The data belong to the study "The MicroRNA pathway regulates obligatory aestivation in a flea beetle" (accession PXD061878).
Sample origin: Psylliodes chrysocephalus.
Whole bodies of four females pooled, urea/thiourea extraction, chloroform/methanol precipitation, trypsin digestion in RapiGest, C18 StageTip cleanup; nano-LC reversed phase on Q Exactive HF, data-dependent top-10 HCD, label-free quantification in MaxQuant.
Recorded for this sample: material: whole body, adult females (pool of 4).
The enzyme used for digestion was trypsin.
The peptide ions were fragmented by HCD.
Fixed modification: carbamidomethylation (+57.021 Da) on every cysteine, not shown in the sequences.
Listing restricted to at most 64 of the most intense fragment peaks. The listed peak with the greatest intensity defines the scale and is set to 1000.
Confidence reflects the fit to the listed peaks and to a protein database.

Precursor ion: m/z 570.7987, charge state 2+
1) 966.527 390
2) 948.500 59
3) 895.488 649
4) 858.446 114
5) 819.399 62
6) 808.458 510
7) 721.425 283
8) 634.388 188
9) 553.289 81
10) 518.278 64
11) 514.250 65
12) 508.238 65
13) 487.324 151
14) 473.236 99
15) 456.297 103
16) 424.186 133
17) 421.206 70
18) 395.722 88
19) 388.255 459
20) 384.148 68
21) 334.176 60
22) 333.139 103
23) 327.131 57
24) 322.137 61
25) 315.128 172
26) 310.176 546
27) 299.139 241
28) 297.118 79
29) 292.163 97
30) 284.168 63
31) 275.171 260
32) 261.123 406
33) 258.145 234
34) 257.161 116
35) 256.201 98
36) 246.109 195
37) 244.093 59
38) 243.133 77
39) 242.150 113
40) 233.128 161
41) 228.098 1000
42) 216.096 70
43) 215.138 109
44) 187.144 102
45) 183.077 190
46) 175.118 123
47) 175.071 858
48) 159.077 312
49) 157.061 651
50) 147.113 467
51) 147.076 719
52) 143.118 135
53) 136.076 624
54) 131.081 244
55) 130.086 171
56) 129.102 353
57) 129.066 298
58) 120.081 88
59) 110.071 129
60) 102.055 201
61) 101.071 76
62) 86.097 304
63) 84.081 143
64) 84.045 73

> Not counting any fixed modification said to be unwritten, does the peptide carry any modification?
None to report.

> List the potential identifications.
SSASSSFVLQK
Est. probability: 99%
Other candidates: none close

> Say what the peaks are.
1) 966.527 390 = y9+
2) 948.500 59 = n/a
3) 895.488 649 = y8+
4) 858.446 114 = n/a
5) 819.399 62 = n/a
6) 808.458 510 = y7+
7) 721.425 283 = y6+
8) 634.388 188 = y5+
9) 553.289 81 = n/a
10) 518.278 64 = y10-H2O++
11) 514.250 65 = n/a
12) 508.238 65 = n/a
13) 487.324 151 = y4+
14) 473.236 99 = n/a
15) 456.297 103 = n/a
16) 424.186 133 = n/a
17) 421.206 70 = int(SSFV)
18) 395.722 88 = y7-H2O++
19) 388.255 459 = y3+
20) 384.148 68 = n/a
21) 334.176 60 = int(SFV)
22) 333.139 103 = b4+
23) 327.131 57 = n/a
24) 322.137 61 = int(SSF)
25) 315.128 172 = b4-H2O+
26) 310.176 546 = n/a
27) 299.139 241 = n/a
28) 297.118 79 = n/a
29) 292.163 97 = n/a
30) 284.168 63 = n/a
31) 275.171 260 = y2+
32) 261.123 406 = n/a
33) 258.145 234 = y2-NH3+
34) 257.161 116 = y2-H2O+
35) 256.201 98 = n/a
36) 246.109 195 = b3+
37) 244.093 59 = n/a
38) 243.133 77 = n/a
39) 242.150 113 = int(LQ)
40) 233.128 161 = n/a
41) 228.098 1000 = b3-H2O+
42) 216.096 70 = n/a
43) 215.138 109 = n/a
44) 187.144 102 = n/a
45) 183.077 190 = n/a
46) 175.118 123 = n/a
47) 175.071 858 = b2+
48) 159.077 312 = int(SA)
49) 157.061 651 = b2-H2O+
50) 147.113 467 = y1+
51) 147.076 719 = a2+
52) 143.118 135 = n/a
53) 136.076 624 = n/a
54) 131.081 244 = int(SA-CO)
55) 130.086 171 = y1-NH3+
56) 129.102 353 = y1-H2O+
57) 129.066 298 = n/a
58) 120.081 88 = imm F
59) 110.071 129 = n/a
60) 102.055 201 = n/a
61) 101.071 76 = imm Q
62) 86.097 304 = imm L/I
63) 84.081 143 = imm K-NH3
64) 84.045 73 = imm Q-NH3

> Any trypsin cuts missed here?
None.

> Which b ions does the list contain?
b2, b3 and b4.